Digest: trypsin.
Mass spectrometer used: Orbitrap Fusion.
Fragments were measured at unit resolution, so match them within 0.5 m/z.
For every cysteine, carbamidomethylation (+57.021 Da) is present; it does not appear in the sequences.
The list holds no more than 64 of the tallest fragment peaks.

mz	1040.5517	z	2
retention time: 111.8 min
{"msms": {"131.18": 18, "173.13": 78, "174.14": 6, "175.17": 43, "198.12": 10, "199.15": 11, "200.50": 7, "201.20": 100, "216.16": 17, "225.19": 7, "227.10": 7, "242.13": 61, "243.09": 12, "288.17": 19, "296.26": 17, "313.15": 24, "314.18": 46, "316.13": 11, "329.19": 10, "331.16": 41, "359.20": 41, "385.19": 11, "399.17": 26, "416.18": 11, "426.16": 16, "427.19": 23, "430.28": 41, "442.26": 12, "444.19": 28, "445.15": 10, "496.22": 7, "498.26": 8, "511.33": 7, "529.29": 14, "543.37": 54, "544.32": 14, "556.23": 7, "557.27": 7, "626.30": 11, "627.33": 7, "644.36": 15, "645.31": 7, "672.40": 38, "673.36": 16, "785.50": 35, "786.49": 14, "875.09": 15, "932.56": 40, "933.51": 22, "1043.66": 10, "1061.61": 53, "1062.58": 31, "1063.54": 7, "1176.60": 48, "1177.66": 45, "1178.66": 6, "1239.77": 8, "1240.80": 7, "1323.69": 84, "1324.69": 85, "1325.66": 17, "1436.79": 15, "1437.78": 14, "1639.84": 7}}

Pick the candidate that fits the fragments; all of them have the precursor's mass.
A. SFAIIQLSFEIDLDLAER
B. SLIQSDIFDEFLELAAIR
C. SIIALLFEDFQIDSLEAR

B, i.e. SLIQSDIFDEFLELAAIR. A count of matched b and y ions gives 1 for A, 17 for B and 5 for C.

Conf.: 99%
Fragment annotation:
- y1, 175.17
- y2, 288.17
- y3, 359.20
- y4, 430.28
- y5, 543.37
- y6, 672.40
- y7, 785.50
- y8, 932.56
- y9, 1061.61
- y10, 1176.60
- y11, 1323.69
- y12, 1436.79
- b2, 201.20
- b3, 314.18
- b4, 442.26
- b5, 529.29
- b6, 644.36
- y9-H2O, 1043.66
- y15-H2O++, 875.09
- b3-H2O, 296.26
- b5-H2O, 511.33
- b6-H2O, 626.30
- a2, 173.13
- y5 isotope, 544.32
- b6 isotope, 645.31
- y6 isotope, 673.36
- y7 isotope, 786.49
- y8 isotope, 933.51
- y9 isotope, 1062.58
- y11 isotope, 1324.69
- y12 isotope, 1437.78